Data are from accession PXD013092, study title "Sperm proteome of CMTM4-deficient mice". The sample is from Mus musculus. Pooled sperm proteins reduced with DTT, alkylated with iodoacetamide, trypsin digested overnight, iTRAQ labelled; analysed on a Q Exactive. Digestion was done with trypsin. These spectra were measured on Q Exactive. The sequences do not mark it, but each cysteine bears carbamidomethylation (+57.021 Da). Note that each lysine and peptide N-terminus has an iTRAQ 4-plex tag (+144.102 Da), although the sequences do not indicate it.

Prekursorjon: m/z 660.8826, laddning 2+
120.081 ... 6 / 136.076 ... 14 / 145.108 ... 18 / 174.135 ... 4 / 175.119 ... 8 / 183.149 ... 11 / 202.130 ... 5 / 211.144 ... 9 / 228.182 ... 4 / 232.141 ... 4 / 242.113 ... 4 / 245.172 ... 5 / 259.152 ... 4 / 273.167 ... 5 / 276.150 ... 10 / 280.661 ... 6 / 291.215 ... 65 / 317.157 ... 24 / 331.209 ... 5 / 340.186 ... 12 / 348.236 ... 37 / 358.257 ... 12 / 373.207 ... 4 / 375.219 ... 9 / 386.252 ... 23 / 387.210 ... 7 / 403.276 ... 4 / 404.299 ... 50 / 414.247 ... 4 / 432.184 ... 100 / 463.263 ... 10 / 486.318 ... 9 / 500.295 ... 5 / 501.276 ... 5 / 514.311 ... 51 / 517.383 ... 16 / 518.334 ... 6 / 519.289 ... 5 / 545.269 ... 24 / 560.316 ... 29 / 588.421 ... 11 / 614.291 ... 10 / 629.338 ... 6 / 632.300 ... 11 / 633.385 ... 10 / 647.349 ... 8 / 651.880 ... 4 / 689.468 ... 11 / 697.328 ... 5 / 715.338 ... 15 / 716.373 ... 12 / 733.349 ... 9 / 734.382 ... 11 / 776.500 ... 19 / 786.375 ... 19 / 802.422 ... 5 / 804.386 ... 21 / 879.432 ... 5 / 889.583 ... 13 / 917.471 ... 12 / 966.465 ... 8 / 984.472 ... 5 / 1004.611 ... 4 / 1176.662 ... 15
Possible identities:
  GDDLSTAILK	99%
Modifications: only the fixed ones | Precursor error: -2.5 ppm | Bond coverage: 9 of 9 | Species: Mus musculus | Neutral mass: 1319.751 Da
Labelled peaks:
120.081 ... 6 <?> / 136.076 ... 14 <?> / 145.108 ... 18 <tag ion> / 174.135 ... 4 <a1> / 175.119 ... 8 <?> / 183.149 ... 11 <?> / 202.130 ... 5 <b1> / 211.144 ... 9 <?> / 228.182 ... 4 <?> / 232.141 ... 4 <?> / 242.113 ... 4 <?> / 245.172 ... 5 <?> / 259.152 ... 4 <?> / 273.167 ... 5 <?> / 276.150 ... 10 <?> / 280.661 ... 6 <?> / 291.215 ... 65 <y1> / 317.157 ... 24 <b2> / 331.209 ... 5 <?> / 340.186 ... 12 <?> / 348.236 ... 37 <?> / 358.257 ... 12 <?> / 373.207 ... 4 <int(LSTA)> / 375.219 ... 9 <?> / 386.252 ... 23 <?> / 387.210 ... 7 <?> / 403.276 ... 4 <?> / 404.299 ... 50 <y2> / 414.247 ... 4 <?> / 432.184 ... 100 <b3> / 463.263 ... 10 <?> / 486.318 ... 9 <?> / 500.295 ... 5 <?> / 501.276 ... 5 <?> / 514.311 ... 51 <?> / 517.383 ... 16 <y3> / 518.334 ... 6 <?> / 519.289 ... 5 <?> / 545.269 ... 24 <b4> / 560.316 ... 29 <?> / 588.421 ... 11 <y4> / 614.291 ... 10 <b5-H2O> / 629.338 ... 6 <?> / 632.300 ... 11 <b5> / 633.385 ... 10 <?> / 647.349 ... 8 <?> / 651.880 ... 4 <parent-H2O^2> / 689.468 ... 11 <y5> / 697.328 ... 5 <?> / 715.338 ... 15 <b6-H2O> / 716.373 ... 12 <?> / 733.349 ... 9 <b6> / 734.382 ... 11 <?> / 776.500 ... 19 <y6> / 786.375 ... 19 <b7-H2O> / 802.422 ... 5 <?> / 804.386 ... 21 <b7> / 879.432 ... 5 <?> / 889.583 ... 13 <y7> / 917.471 ... 12 <b8> / 966.465 ... 8 <?> / 984.472 ... 5 <?> / 1004.611 ... 4 <y8> / 1176.662 ... 15 <?>